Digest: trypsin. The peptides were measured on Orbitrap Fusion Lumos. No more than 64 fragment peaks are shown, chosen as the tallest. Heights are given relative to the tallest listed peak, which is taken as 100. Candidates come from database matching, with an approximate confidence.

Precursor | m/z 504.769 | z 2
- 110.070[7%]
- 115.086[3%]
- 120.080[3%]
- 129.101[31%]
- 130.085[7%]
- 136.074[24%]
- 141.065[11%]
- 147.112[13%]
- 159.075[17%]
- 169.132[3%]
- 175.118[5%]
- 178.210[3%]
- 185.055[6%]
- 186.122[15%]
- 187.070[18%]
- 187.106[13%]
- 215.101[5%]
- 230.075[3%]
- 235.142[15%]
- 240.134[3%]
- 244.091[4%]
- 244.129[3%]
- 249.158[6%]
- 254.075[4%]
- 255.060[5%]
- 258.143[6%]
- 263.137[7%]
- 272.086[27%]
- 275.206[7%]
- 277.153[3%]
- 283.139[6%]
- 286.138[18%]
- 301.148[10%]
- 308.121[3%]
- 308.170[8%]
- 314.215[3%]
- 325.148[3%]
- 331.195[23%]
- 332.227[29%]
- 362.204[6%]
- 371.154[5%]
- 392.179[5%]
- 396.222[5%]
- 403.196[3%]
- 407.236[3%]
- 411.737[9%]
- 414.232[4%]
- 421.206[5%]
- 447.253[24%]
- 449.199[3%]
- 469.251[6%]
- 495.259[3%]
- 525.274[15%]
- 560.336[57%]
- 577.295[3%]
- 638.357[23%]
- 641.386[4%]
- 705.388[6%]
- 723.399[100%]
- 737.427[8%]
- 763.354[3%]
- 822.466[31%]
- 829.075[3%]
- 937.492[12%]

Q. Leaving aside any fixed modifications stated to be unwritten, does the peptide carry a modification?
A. Yes. Modification entry: deamidation on N6.

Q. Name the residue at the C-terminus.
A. K, that is, lysine.

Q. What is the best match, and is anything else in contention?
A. ADVYLN(deam)GKK (99%)

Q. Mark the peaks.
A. 129.101 -> y(1)-H2O, 130.085 -> y(1)-NH3, 136.074 -> imm(Y), 147.112 -> y(1), 159.075 -> a(2), 186.122 -> internal GK, 187.070 -> b(2), 187.106 -> internal DV-CO, 215.101 -> internal DV, 235.142 -> internal VY-CO, 249.158 -> internal YL-CO, 258.143 -> a(3), 263.137 -> internal VY, 275.206 -> y(2), 277.153 -> internal YL, 286.138 -> b(3), 301.148 -> internal N(deam)GK, 314.215 -> y(3)-H2O, 332.227 -> y(3), 362.204 -> y(6)²⁺, 392.179 -> internal YLN(deam), 411.737 -> y(7)²⁺, 414.232 -> internal LN(deam)GK, 421.206 -> a(4), 447.253 -> y(4), 449.199 -> b(4), 469.251 -> y(8)²⁺, 560.336 -> y(5), 723.399 -> y(6), 822.466 -> y(7), 937.492 -> y(8)

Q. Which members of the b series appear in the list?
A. b2, b3 and b4.

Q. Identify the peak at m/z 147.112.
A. The peak at m/z 147.112 is assigned to y(1), which represents the last residue (K), charge 1+.